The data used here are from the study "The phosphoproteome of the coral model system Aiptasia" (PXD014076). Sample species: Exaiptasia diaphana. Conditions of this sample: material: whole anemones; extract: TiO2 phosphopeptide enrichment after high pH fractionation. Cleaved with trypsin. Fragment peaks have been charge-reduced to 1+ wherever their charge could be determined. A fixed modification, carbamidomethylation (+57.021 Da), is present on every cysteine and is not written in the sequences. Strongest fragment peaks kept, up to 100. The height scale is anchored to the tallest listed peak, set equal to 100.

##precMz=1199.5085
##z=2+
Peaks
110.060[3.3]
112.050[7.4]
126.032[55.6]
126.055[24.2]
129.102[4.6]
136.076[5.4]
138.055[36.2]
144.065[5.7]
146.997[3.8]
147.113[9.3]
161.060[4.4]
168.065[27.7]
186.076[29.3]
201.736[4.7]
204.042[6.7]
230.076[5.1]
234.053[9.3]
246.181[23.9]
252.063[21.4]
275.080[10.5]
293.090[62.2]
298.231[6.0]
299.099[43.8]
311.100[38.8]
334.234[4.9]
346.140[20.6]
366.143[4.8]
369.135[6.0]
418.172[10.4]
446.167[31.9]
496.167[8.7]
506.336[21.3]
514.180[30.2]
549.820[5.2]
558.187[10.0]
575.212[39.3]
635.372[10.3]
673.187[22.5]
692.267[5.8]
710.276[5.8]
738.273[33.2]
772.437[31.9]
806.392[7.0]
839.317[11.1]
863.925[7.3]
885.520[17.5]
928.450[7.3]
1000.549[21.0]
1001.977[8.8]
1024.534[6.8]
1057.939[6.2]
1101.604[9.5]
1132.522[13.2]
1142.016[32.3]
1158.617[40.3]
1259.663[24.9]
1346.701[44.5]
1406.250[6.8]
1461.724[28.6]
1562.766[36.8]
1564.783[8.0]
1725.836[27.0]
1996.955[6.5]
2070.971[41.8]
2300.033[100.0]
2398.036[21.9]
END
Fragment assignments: 129.10 (y1-18) | 136.08 (Y immonium) | 147.11 (y1) | 230.08 (b2) | 246.18 (y2) | 299.10 (b3-98) | 446.17 (b4-98) | 506.34 (y4) | 575.21 (b5-98) | 635.37 (y5) | 673.19 (b5) | 738.27 (b6-98) | 772.44 (y6) | 839.32 (b7-98) | 885.52 (y7) | 1000.55 (y8) | 1101.60 (y9) | 1158.62 (y10) | 1259.66 (y11) | 1346.70 (y12) | 1461.72 (y13) | 1562.77 (y14) | 1725.84 (y15) | 2070.97 (y18-98)
Possible sequences:
1. DNS(ph)FEYTDSTGTDLHEFIVK (0.99)
PTMs: phosphorylation on S3
Chemical formula: C102H149N24O41P
Theoretical neutral mass: 2397.0050 Da
Intensity explained: 45%
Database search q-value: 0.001
Measured neutral mass: 2397.002 Da
Stretches of unproven order: D1-N2, S3-E5, F17-I18